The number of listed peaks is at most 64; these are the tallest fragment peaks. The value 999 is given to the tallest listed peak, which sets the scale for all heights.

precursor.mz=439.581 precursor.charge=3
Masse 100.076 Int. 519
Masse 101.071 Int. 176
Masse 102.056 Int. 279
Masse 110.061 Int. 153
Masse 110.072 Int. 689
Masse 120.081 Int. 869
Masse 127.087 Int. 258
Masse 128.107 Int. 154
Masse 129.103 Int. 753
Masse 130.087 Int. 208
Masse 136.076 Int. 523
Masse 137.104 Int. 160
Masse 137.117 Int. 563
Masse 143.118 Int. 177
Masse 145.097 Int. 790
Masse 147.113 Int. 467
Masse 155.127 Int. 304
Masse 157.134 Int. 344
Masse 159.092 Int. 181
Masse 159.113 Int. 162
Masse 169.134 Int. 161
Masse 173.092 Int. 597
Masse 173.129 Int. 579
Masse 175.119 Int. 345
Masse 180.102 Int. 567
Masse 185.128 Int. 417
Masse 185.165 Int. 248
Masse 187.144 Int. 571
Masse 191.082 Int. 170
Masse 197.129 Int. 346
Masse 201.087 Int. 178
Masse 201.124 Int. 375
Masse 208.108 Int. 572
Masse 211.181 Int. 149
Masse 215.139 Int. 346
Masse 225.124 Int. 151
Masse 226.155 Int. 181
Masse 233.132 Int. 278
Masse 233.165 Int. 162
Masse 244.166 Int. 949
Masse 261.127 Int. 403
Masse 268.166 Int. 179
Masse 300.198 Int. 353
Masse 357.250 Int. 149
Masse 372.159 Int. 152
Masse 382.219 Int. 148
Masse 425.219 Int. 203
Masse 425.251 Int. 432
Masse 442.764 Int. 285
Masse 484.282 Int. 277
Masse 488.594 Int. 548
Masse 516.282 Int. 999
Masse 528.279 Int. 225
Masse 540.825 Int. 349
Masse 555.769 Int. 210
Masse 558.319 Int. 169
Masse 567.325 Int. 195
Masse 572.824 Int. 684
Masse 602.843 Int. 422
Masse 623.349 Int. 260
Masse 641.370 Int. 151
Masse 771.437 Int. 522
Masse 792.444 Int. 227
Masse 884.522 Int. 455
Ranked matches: {"ATIM(+15.99)IGDNKLPK": "99%"}
PTMs: oxidation on M4; Elemental formula: C57H101N15O18S; Calculated mass: 1315.7170 Da; Intensity explained: 37%; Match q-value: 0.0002; From protein: tRNA (guanine(26)-N(2))-dimethyltransferase (Trm1, Q9VK89); Precursor neutral mass: 1315.721 Da
Peak assignments: y_1 147.113; y_2 244.166; y_3 357.250; y_5++ 300.198; y_7 771.437; y_8 884.522; y_8++ 442.764; y_9++ 516.282; y_10++ 572.824; y_10+++ 382.219; y_11++ 623.349; b_2 173.092; y_1-H2O 129.103; y_1-NH3 130.087; y_2-H2O 226.155; y_9-CH4SO++ 484.282; y_10-CH4SO++ 540.825; b_3-H2O 268.166; a_2 145.097

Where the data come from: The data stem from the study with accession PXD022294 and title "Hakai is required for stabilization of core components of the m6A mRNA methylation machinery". The sample was obtained from Drosophila melanogaster. Protease: trypsin. Fragmentation was carried out by HCD, with Q Exactive Plus as the instrument.